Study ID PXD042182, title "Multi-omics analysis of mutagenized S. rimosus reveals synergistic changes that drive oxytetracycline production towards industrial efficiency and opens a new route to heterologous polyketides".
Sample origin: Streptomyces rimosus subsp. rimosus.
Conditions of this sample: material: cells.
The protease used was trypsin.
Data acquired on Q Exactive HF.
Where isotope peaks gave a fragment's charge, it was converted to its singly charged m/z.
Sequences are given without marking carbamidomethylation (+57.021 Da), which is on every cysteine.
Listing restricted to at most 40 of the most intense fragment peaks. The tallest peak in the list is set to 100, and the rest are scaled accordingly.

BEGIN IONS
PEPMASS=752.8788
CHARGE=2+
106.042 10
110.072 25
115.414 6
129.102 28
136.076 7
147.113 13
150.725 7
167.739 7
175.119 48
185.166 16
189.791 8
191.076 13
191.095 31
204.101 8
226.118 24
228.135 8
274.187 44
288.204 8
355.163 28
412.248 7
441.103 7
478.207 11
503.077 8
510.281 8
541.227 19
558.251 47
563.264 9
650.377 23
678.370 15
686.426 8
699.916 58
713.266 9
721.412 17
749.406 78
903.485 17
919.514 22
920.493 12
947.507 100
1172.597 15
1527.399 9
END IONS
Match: RPGAQPAAPTPQENA
Conf.: very likely, 90%
Modifications: none; Molecular formula: C63H101N21O22; Calculated monoisotopic mass: 1503.7430 Da; Bonds covered: 5 of 14; Taxon: Streptomyces rimosus; Precursor neutral mass: 1503.743 Da; Residues the ladder does not order: R1-Q5, P6-A7, P9-T10, P11-E13, N14-A15
Peak identities: {"y2": 204.101, "internal-PGA": 226.118, "internal-PQE": 355.163, "b5": 510.281, "y5-17": 541.227, "y5": 558.251, "a7": 650.377, "b7": 678.370, "a8": 721.412, "b8": 749.406, "a10": 919.514, "b10": 947.507}